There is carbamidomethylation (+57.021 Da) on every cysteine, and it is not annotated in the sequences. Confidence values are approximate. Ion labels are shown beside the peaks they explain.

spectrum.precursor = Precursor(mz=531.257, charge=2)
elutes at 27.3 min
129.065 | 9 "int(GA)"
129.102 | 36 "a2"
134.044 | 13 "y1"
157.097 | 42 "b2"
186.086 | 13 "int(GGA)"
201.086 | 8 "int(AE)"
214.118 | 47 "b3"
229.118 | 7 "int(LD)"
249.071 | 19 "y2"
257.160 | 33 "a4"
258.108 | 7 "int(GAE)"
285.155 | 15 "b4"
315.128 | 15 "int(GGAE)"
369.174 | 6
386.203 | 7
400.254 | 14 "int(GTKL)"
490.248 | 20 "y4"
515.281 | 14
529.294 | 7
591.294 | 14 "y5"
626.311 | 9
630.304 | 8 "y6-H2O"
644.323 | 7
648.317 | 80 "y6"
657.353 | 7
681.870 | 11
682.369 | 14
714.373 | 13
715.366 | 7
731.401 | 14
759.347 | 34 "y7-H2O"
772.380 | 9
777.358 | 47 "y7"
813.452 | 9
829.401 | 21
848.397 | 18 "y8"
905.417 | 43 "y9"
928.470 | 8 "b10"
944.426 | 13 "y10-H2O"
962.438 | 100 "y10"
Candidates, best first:
  VGGAEGTKLDD [99%]
Modifications: none; Molecular formula: C43H72N12O19; Bond coverage: 9 of 10; Neutral mass: 1060.499 Da

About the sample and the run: Organism(s): Homo sapiens. Ion dissociation was performed by HCD.